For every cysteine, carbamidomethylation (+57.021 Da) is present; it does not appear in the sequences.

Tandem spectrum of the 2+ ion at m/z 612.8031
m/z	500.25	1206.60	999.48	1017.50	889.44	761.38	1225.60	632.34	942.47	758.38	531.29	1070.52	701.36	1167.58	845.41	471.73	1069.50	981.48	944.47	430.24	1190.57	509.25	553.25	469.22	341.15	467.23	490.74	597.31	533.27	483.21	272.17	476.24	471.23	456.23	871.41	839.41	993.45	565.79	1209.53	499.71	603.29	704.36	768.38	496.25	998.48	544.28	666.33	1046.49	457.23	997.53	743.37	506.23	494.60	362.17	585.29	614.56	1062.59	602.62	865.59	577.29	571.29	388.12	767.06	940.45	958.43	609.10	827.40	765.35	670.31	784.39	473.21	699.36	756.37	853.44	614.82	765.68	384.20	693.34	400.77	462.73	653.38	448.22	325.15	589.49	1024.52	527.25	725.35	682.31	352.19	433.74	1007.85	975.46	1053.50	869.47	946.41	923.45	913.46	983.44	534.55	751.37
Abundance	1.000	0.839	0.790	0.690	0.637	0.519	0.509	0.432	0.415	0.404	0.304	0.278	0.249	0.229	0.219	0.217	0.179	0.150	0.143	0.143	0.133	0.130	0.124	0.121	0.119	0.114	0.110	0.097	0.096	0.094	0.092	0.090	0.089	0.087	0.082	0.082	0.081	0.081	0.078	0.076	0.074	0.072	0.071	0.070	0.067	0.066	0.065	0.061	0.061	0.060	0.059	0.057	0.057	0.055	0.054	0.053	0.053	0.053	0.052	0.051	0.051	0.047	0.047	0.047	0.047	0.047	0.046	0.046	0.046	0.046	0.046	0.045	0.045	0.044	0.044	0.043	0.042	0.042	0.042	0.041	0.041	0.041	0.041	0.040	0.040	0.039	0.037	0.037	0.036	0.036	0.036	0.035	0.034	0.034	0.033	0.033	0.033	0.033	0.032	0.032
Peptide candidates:
#1 GPAGPSGPAGKDGR[Deamidated] | 0.30
Neutral mass: 1223.592 Da
Marked peaks:
ion	m/z
y10-H2O(2+)	462.73
b6	467.23
y10(2+)	471.73
y11(2+)	500.25
b7-H2O	506.23
y12-NH3(2+)	527.25
y5	533.27
b8-H2O	603.29
y7	701.36
y8	758.38
y9-H2O	827.40
y9	845.41
y10	942.47
b12-NH3	975.46
y11-H2O	981.48
y11	999.48
y12-NH3	1053.50
y12	1070.52
y13	1167.58

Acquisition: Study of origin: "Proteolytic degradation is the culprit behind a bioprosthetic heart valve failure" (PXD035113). The biological source of the sample is Homo sapiens. Cleaved with trypsin. The instrument in this experiment was maXis.